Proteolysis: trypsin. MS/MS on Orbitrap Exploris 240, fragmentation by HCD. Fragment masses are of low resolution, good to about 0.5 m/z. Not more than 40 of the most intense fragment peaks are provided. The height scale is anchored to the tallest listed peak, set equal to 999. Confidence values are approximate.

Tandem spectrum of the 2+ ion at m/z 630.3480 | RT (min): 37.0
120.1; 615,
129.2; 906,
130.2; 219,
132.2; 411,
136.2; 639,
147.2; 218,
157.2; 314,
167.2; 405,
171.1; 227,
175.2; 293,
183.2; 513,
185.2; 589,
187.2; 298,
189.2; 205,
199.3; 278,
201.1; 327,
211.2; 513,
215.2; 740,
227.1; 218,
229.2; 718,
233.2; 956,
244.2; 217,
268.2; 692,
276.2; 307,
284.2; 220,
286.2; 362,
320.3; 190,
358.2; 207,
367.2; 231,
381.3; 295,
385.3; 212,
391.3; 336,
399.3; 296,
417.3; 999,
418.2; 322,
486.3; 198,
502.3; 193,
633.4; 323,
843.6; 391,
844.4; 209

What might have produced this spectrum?
FKDIEPLPSTL
Est. probability: 0.99

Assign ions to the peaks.
132.2 y1
233.2 y2
276.2 b2
320.3 y3
391.3 b3
399.3 y4-H2O
417.3 y4
418.2 y4 13C
486.3 b4-H2O
633.4 b5
843.6 b7
844.4 b7 13C

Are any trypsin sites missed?
1, on the C-terminal side of K2.

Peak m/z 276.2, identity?
Peak at m/z 276.2, assigned b2: the first 2 residues (FK), charge 1+.